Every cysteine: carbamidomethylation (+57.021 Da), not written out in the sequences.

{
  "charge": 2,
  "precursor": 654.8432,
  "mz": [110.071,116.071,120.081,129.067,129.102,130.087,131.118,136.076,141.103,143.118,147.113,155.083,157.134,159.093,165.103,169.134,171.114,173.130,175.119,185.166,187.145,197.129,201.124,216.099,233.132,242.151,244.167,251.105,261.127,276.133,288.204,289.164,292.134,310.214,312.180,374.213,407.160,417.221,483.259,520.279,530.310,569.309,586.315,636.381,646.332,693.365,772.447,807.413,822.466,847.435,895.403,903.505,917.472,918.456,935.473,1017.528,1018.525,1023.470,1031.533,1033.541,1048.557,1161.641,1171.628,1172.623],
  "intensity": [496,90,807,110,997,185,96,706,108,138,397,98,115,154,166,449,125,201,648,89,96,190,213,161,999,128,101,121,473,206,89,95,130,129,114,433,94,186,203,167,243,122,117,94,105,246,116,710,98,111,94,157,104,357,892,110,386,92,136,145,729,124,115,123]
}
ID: M[Oxidation]LLQNYLQNR
Match confidence: 99%
Other contenders: nothing close
PTMs: oxidation on M1
Intensity explained: 45%
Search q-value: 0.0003
From protein: Inositol 1,4,5-trisphosphate-gated calcium channel ITPR3 (ITPR3, Q14573)
Protein positions: 1689-1698
Protein's organism: Homo sapiens
Precursor neutral mass: 1307.672 Da
Order taken from the database: none
What each peak is:
imm(Y)	136.076
y1+	175.119
b2-CH4SO+	197.129
a2+	233.132
internal LQ	242.151
b2+	261.127
y2+	289.164
b3-CH4SO+	310.214
b3+	374.213
y3+	417.221
y4+	530.310
precursor-NH3++	646.332
y5+	693.365
y6+	807.413
y7+	935.473
y8-NH3+	1031.533
y8+	1048.557
y9+	1161.641

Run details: Organism of origin: Homo sapiens. Recorded for this sample: material: integrin adhesion complexes from keratinocytes; time: 72 h culture; extract: DTBP-crosslinked integrin adhesion complex isolation, in-gel trypsin digestion. Proteins were proteolysed with trypsin. Data were collected on Q Exactive HF.